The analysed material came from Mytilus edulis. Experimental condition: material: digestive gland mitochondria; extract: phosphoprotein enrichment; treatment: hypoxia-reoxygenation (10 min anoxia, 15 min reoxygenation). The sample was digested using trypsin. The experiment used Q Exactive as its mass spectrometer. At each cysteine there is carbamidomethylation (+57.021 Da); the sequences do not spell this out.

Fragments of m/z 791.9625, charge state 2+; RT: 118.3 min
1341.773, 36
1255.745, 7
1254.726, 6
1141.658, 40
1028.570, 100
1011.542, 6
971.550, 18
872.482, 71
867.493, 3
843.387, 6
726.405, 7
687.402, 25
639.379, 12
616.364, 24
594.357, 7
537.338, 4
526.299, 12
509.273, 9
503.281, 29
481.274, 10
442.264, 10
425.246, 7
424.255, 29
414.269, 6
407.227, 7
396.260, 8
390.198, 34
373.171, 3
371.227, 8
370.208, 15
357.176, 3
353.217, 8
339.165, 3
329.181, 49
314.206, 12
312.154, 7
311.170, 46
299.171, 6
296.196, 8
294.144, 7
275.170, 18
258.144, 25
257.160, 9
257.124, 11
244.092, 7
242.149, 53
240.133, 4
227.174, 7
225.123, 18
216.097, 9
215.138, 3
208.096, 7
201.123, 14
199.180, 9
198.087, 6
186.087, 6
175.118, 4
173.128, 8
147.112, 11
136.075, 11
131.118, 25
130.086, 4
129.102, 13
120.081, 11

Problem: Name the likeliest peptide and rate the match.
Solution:
- LQSLLGVGQALIDQK (0.99)

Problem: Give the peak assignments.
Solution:
y1 +K	147.112
y2 +Q	275.170
y3 +D	390.198
y4 +I	503.281
y5 +L	616.364
y6 +A	687.402
y8 +GQ	872.482
y9 +V	971.550
y10 +G	1028.570
y11 +L	1141.658
y13 +SL	1341.773
b2 +LQ	242.149
b3 +S	329.181
b4 +L	442.264
y1-H2O	129.102
y1-NH3	130.086
y2-H2O	257.160
y2-NH3	258.144
y3-NH3	373.171
y10-NH3	1011.542
y14-H2O^2	726.405
b2-NH3	225.123
b3-H2O	311.170
b3-NH3	312.154
b4-H2O	424.255
b5-H2O	537.338
b6-H2O	594.357
a4	414.269
internal SL-CO	173.128
internal GQ	186.087
internal QS-H2O	198.087
internal LL-CO	199.180
internal SL	201.123
internal QS	216.097
internal LL	227.174
internal DQ	244.092
internal GQA	257.124
internal SLL-H2O	296.196
internal SLL	314.206
internal IDQ	357.176
internal GQAL	370.208
internal SLLG	371.227

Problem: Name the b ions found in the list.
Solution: b2, b3 and b4.

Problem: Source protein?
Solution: SPTA (MEDL_68691, A0A8S3VPY6), residues 1515 to 1529.

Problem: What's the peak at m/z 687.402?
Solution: Assignment for m/z 687.402: y6, i.e. the last 6 residues (ALIDQK), charge 1+.